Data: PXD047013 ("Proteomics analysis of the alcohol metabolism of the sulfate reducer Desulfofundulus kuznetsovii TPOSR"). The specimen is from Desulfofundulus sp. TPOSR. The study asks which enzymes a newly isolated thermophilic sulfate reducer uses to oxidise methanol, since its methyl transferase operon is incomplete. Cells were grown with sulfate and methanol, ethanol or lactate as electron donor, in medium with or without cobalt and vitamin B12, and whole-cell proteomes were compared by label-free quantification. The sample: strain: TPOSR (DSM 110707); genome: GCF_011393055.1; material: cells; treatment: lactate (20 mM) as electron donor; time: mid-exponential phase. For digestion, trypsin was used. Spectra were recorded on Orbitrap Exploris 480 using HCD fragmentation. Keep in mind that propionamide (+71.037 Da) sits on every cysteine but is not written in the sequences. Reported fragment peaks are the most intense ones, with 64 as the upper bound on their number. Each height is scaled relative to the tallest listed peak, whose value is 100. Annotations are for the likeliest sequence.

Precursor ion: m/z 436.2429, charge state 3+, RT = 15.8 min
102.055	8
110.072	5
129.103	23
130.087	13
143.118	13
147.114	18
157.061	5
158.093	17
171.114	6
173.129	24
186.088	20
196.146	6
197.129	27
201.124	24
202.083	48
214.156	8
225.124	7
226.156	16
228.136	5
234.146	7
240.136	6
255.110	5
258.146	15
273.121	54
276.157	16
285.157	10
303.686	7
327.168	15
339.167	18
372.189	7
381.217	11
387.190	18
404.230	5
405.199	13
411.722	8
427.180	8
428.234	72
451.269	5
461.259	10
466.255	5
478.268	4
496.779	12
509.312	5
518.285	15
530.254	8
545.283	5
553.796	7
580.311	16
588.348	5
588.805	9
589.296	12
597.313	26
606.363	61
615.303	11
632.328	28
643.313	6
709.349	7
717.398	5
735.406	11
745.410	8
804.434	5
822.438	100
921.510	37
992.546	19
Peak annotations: 102.055: E immonium | 129.103: y1-H2O | 130.087: y1-NH3 | 143.118: int. AV-CO | 147.114: y1 | 158.093: int. NA-CO | 171.114: int. AV | 173.129: a2 | 186.088: int. NA | 201.124: b2 | 202.083: int. SN | 226.156: int. PK | 234.146: y2 | 240.136: int. AVS-H2O | 255.110: int. SNA-H2O | 258.146: int. AVS | 273.121: int. SNA | 285.157: int. NAV | 303.686: y5²⁺ | 372.189: int. SNAV | 381.217: y3 | 387.190: int. AVSE | 411.722: y7²⁺ | 461.259: y8²⁺ | 496.779: y9²⁺ | 509.312: y4 | 545.283: y10-NH3²⁺ | 553.796: y10²⁺ | 588.348: y5-H2O | 588.805: y11-NH3²⁺ | 597.313: y11²⁺ | 606.363: y5 | 717.398: y6-H2O | 735.406: y6 | 804.434: y7-H2O | 822.438: y7 | 921.510: y8 | 992.546: y9
Peptide: ISNAVSEPKFSK, 0.90
Mods: none | Theoretical neutral mass: 1305.6929 Da | Matched intensity: 67% | Backbone bonds with an ion: 11 of 11 | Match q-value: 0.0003 | Measured neutral mass: 1305.707 Da | Order taken from the database: none